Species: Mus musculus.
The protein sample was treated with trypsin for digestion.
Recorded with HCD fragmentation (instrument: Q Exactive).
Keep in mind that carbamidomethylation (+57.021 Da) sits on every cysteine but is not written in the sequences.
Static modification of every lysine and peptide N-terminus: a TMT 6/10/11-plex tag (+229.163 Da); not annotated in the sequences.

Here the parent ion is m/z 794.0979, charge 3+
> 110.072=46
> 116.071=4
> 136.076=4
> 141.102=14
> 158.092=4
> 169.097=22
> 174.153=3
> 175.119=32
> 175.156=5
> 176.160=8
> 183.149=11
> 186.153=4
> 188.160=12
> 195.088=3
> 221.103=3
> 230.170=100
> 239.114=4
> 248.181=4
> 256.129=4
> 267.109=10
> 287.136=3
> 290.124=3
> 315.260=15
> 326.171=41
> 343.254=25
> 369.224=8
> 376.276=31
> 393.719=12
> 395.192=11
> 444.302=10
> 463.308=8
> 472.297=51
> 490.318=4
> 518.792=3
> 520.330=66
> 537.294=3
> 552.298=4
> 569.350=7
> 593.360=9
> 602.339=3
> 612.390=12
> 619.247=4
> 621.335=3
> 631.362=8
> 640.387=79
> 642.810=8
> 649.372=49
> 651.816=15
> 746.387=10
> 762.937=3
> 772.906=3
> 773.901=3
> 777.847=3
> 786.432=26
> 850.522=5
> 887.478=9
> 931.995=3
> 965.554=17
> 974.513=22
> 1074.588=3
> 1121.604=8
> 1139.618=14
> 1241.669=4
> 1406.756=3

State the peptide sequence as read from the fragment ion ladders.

Charge 3+ and m/z 794.0979 put the neutral mass of the precursor at 2379.272 Da.

From the C-terminus, the y series, with water plus one proton (19.018) as its origin:
y1 376.276: +357.258 = K(+229.16)
y2 463.308: +87.032 = S
y3 520.330: +57.022 = G
y4 649.372: +129.042 = E
y5 786.432: +137.060 = H
y6 887.478: +101.046 = T
y7 974.513: +87.035 = S
y 1241.669: +267.156 = an unassigned stretch
Going from the last y ion to the whole peptide (MH+): 1138.61 = an unassigned stretch

b series read N-terminus first; origin at a proton (1.007):
b1 343.254: +342.247 = L/I with the terminal +229.16
b2 472.297: +129.043 = E
b3 569.350: +97.053 = P
b4 640.387: +71.037 = A
b6 850.522: +210.135 = tentatively L/I + P, order unknown
b7 965.554: +115.032 = D
b9 1139.618: +174.064 = tentatively S + S

Putting the steps together: LEPA<210.135>D<174.064><267.156>STHEGSK. This is not a full sequence. I and L are not distinguished.

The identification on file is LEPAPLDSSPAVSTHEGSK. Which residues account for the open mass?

210.135 Da is PL, whose residues add up to 210.137.
174.064 Da is SS, whose residues add up to 174.064.
267.156 Da is PAV, whose residues add up to 267.158.
Total: 2379.269 Da calculated, 2379.272 Da from the precursor.

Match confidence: secure, 99%
Identified fragments:
y1	376.276
y2	463.308
y3	520.330
y4	649.372
y5	786.432
y5^2	393.719
y6	887.478
y7	974.513
y8^2	537.294
y10	1241.669
y10^2	621.335
b1	343.254
b2	472.297
b3	569.350
b4	640.387
b6	850.522
b7	965.554
b9	1139.618
y4-18	631.362
b9-18	1121.604
a1	315.260
a2	444.302
a4	612.390
int(PA-28)	141.102
int(PA)	169.097
int(TH-18)	221.103
int(TH)	239.114
int(SPA)	256.129
int(HE)	267.109
int(PLD)	326.171
int(EPAP)	395.192
immonium H	110.072
tag ion	230.170